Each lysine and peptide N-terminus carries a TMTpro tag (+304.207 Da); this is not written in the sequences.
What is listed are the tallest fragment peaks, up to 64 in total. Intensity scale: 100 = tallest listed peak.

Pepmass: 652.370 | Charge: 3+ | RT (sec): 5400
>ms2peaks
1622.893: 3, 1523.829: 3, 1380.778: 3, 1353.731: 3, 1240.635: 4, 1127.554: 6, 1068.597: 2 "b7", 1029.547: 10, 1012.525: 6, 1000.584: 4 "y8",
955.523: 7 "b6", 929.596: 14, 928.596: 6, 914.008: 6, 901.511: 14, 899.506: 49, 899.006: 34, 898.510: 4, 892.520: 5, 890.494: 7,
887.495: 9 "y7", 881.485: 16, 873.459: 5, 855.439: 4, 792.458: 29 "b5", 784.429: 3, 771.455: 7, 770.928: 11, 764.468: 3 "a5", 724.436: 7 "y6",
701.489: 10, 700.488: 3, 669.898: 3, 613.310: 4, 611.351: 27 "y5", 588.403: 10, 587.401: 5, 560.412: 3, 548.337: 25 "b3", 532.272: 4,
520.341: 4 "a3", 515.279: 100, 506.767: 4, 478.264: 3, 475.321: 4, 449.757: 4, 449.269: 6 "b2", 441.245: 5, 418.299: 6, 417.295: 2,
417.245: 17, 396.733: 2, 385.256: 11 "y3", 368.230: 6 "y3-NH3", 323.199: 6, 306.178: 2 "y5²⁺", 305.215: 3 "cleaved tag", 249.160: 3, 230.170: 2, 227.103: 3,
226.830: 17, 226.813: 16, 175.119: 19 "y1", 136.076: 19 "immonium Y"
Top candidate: GSVPFYLYLPEPIR
Confidence: 0.99
Lower-ranked matches: none
Calculated mass: 1954.0889 Da
Intensity explained: 28%
Cleavages seen: 9 of 13
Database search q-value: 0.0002

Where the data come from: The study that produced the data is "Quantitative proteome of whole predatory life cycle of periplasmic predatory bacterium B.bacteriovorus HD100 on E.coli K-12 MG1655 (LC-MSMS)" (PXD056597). Taxonomy: Bdellovibrio bacteriovorus HD100. Recorded for this sample: strain: HD100 and K-12 MG1655; material: cell pellet; genotype: wild type; medium: Ca/HEPES buffer. Proteins were subjected to digestion with trypsin. The spectra were recorded on Orbitrap Fusion Lumos.